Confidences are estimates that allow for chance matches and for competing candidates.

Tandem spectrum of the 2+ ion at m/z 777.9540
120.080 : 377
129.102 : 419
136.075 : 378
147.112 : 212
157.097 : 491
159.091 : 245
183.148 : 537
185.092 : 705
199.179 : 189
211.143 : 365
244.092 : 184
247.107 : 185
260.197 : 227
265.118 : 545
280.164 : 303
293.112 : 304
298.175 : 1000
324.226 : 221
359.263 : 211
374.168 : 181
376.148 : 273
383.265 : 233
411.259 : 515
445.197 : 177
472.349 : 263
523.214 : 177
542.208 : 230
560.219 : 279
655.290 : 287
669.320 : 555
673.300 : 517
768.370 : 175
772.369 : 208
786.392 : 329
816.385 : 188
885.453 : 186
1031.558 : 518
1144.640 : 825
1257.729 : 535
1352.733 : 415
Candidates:
1. SPILLDDDTLLVLK	99%
Molecular formula: C71H123N15O23
Precursor mass error: +1.2 ppm
Explained intensity: 54%
Order not shown by the fragments: S1-P2, D6-L10
Peaks accounted for:
129.102	y1-H2O
147.112	y1
157.097	a2
183.148	PI-CO internal
185.092	b2
211.143	PI internal
260.197	y2
280.164	b3-H2O
298.175	b3
324.226	PIL internal
359.263	y3
383.265	a4
411.259	b4
472.349	y4
1031.558	y9
1144.640	y10
1257.729	y11

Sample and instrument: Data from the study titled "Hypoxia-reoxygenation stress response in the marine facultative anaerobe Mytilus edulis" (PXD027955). Organism(s): Mytilus edulis. Experimental condition: material: digestive gland mitochondria; extract: phosphoprotein enrichment; treatment: normoxic control. The sample was digested using trypsin. Instrument for these spectra: Q Exactive.